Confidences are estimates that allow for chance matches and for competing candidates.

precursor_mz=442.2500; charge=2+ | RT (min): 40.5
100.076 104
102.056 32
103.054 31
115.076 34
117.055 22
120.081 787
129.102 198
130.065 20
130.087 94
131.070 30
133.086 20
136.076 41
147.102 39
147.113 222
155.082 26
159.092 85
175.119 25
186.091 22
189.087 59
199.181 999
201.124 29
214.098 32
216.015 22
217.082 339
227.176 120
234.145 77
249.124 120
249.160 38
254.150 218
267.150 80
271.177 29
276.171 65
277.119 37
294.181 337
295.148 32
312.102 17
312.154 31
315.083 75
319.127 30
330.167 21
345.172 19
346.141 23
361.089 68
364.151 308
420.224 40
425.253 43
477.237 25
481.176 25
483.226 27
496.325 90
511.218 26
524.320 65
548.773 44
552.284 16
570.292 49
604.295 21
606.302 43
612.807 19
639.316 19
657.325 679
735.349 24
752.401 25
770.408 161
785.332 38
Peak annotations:
- y1 +K, 147.113
- y2 +F, 294.181
- y4 +EF, 570.292
- y5 +S, 657.325
- y6 +I, 770.408
- b2 +LI, 227.176
- y1-H2O, 129.102
- y1-NH3, 130.087
- y2-H2O, 276.171
- y4-H2O, 552.284
- y5-H2O, 639.316
- y6-H2O, 752.401
- a2, 199.181
- int SE-CO, 189.087
- int IS, 201.124
- int SE, 217.082
- int EF-CO, 249.124
- int EF, 277.119
- int ISE-H2O, 312.154
- int ISE, 330.167
- int SEF-H2O, 346.141
- int SEF, 364.151
- int ISEF, 477.237
- int SEFF, 511.218
- imm. E, 102.056
- imm. F, 120.081
Leading candidate: LISEFFK
Confidence in the match: almost certain
Chemical formula: C44H66N8O11
Calculated monoisotopic mass: 882.4851 Da
Matched intensity: 74%
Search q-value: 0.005
Observed mass: 882.485 Da
Residues the ladder does not order: E4-F5

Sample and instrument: The proteins were cleaved with trypsin. MS2 spectra: HCD, acquired on Q Exactive HF.